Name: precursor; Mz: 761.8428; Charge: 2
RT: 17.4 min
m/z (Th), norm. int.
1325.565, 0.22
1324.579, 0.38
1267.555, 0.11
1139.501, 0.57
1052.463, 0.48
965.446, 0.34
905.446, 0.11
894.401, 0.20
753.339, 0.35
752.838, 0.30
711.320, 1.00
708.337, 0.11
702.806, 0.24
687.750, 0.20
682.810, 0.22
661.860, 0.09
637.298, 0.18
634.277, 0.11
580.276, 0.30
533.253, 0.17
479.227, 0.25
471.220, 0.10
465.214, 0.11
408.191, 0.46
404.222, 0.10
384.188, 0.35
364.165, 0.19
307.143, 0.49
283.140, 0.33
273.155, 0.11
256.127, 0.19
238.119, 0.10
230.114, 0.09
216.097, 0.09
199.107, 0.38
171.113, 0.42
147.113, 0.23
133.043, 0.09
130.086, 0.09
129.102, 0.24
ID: TPGQSSAE(cam)QTATC(cam)K
Posterior probability: 90%
Modifications: carbamidomethylation on E8 and carbamidomethylation on C13; Chemical formula: C59H99N19O26S; Bond coverage: 12 of 13; Measured neutral mass: 1521.671 Da; Order not shown by the fragments: S6-A7
Assigned peaks:
147.113: y1
307.143: y2
408.191: y3
479.227: y4
580.276: y5
708.337: y6
894.401: y7
1052.463: y9
1139.501: y10
1267.555: y11
634.277: y11²⁺
1324.579: y12
711.320: y13²⁺
199.107: b2
256.127: b3
384.188: b4
471.220: b5
129.102: y1-H2O
130.086: y1-NH3
702.806: y13-NH3²⁺
238.119: b3-H2O
171.113: a2
752.838: precursor-H2O²⁺
216.097: int. QS
230.114: int. QT
283.140: int. PGQ
133.043: imm. C(cam)
753.339: precursor-H2O²⁺ M+1

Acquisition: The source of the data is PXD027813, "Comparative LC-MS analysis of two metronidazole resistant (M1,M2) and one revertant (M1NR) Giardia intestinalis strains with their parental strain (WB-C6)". Organism: Giardia lamblia ATCC 50803. Sample conditions: material: trophozoite cells; medium: TYI-S-33; strain: WB-C6; genotype: parental, metronidazole sensitive. Proteins were proteolysed with trypsin. Precursors were fragmented using HCD; instrument: Q Exactive Plus.